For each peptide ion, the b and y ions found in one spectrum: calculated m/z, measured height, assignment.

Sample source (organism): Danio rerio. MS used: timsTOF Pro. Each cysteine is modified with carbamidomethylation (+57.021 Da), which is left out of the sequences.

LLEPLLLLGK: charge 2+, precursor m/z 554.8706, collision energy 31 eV
(543.386, 1000) (y5);(227.175, 985) (b2);(430.302, 847) (y4);(317.218, 687) (y3);(753.523, 527) (y7);(882.566, 511) (y8);(995.650, 366) (y9);(453.271, 328) (b4);(204.134, 313) (y2);(356.218, 282) (b3)
(962.628, 229) (b9);(679.439, 191) (b6);(792.523, 160) (b7);(656.471, 137) (y6);(566.355, 69) (b5)

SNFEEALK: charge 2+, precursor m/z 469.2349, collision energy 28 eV
(460.277, 1000) (y4);(736.388, 963) (y6);(260.197, 413) (y2);(589.319, 349) (y5);(478.193, 321) (b4);(850.430, 312) (y7);(349.151, 220) (b3);(678.273, 202) (b6);(331.234, 165) (y3);(202.082, 83) (b2)

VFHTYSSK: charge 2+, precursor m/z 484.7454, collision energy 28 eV
(585.288, 1000) (y5);(722.347, 540) (y6);(484.240, 485) (y4);(234.145, 262) (y2);(485.251, 232) (b4);(869.415, 190) (y7);(822.378, 156) (b7);(648.314, 143) (b5);(321.177, 114) (y3);(735.346, 97) (b6)
(384.203, 93) (b3)

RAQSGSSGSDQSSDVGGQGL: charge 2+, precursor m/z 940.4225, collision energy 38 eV
(587.290, 1000) (b6);(374.203, 781) (y4);(1148.493, 656) (b12);(645.320, 625) (y7);(1062.470, 562) (y11);(431.225, 531) (y5);(317.182, 500) (y3);(500.258, 500) (b5);(731.343, 453) (b8);(819.384, 422) (y9)
(356.204, 391) (b3);(530.293, 359) (y6);(1350.552, 344) (b14);(732.352, 188) (y8);(818.375, 188) (b9);(674.322, 141) (b7);(1235.525, 141) (b13);(1449.620, 141) (b15)